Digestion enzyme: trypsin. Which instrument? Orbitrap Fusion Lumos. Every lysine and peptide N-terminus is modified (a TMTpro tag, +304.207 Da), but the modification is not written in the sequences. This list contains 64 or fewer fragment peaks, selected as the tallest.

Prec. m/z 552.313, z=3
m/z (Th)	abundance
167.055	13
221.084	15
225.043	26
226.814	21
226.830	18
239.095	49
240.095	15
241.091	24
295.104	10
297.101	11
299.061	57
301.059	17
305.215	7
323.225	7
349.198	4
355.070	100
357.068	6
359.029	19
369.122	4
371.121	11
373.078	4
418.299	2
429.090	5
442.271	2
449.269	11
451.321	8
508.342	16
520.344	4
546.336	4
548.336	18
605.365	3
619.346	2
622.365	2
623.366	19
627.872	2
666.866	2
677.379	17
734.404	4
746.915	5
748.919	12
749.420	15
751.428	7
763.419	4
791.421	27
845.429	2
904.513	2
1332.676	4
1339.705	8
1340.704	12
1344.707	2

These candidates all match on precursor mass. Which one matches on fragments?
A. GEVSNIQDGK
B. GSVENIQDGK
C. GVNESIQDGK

It's B: GSVENIQDGK. Number of matched b and y ions: 7 for A, 9 for B and 6 for C.

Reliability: secure
Marked peaks: b5 791.421, y3 623.366, b3 548.336, b4 677.379, y2 508.342, b2 449.269, y1 451.321, y4 751.428, intact tag 305.215, a3 520.344, y4-NH3 734.404, y3-H2O 605.365, b6 904.513